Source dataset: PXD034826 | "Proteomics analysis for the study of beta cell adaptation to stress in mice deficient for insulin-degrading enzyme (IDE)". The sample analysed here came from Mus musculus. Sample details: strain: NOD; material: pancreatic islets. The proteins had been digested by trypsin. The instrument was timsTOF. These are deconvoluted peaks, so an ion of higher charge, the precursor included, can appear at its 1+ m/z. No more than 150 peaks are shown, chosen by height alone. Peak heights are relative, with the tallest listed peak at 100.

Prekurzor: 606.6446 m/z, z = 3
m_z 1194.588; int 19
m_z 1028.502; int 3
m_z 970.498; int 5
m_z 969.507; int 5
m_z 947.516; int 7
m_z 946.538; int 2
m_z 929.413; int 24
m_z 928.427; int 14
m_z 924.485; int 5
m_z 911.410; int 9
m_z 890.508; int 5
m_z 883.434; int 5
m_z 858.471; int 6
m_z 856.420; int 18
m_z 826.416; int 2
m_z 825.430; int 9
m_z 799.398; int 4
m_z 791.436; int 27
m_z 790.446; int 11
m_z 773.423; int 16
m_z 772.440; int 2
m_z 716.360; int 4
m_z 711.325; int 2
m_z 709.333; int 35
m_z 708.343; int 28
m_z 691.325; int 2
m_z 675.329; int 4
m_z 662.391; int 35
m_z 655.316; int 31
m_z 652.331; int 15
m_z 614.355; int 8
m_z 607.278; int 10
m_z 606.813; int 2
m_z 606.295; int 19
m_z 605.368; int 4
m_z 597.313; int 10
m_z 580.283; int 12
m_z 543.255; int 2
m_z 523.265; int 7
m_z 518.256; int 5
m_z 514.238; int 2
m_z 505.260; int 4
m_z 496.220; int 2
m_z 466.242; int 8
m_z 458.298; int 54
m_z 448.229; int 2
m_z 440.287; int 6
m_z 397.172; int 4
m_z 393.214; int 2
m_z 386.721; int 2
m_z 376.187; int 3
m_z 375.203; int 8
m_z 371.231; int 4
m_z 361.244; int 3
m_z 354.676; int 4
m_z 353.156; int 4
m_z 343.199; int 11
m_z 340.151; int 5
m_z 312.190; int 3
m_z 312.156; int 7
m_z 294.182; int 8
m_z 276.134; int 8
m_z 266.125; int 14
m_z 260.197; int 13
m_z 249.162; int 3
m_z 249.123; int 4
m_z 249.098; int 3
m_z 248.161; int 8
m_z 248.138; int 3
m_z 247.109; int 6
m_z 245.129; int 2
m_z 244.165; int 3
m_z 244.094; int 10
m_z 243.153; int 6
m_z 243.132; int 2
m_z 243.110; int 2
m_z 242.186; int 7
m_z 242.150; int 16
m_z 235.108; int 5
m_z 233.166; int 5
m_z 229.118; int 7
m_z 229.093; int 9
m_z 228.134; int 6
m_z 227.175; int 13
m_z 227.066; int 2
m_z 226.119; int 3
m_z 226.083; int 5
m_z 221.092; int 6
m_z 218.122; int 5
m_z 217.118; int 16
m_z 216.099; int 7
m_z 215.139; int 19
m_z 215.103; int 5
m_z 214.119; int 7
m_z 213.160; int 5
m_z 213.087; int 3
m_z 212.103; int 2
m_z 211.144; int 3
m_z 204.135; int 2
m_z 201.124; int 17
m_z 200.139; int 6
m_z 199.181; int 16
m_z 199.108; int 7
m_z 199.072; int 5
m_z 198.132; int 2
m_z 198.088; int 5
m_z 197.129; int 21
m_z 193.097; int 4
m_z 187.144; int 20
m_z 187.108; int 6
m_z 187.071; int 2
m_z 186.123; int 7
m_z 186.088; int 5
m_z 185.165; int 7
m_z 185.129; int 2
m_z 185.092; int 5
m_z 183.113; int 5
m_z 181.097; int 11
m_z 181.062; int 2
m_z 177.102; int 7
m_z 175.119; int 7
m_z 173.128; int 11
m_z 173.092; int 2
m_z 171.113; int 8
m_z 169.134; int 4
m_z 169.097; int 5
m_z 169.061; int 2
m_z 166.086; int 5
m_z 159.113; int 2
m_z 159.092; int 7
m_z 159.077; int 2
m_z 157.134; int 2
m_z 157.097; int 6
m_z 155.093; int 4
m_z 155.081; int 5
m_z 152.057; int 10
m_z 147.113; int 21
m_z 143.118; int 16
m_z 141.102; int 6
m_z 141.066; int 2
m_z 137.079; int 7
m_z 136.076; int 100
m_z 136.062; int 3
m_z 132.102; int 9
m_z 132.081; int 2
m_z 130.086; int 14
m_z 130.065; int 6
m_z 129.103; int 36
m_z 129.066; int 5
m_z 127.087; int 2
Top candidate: HQSLGGQYGVQ[+0.9840]GFPTIK (fairly high)
PTMs: deamidation on Q11; Elemental formula: C82H124N22O25; Calculated mass: 1816.9108 Da; Precursor mass error: +0.6 ppm; Cleavages seen: 14 of 16; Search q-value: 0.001; From protein: Protein disulfide-isomerase A6 (Pdia6, Q922R8); Protein positions: 86-102; Order taken from the database: H1-Q2, G12-F13
Assigned peaks: {"136.076": "immonium Y", "458.298": "y4", "129.103": "y1-H2O", "662.391": "y6", "708.343": "b7", "791.436": "y7", "147.113": "y1", "773.423": "y7-H2O", "266.125": "b2", "928.427": "b9", "130.086": "y1-NH3", "260.197": "y2", "580.283": "b6", "911.410": "b9-NH3", "466.242": "b4", "294.182": "y5-H2O^2", "242.186": "y2-H2O", "947.516": "y9", "137.079": "immonium Y iso1", "523.265": "b5", "440.287": "y4-H2O", "228.134": "int LGG", "890.508": "y8", "353.156": "b3", "505.260": "b5-H2O", "354.676": "b7^2", "312.190": "int PTI", "249.098": "b2-NH3", "361.244": "y3", "448.229": "b4-H2O", "691.325": "b7-NH3", "243.110": "int GGQ"}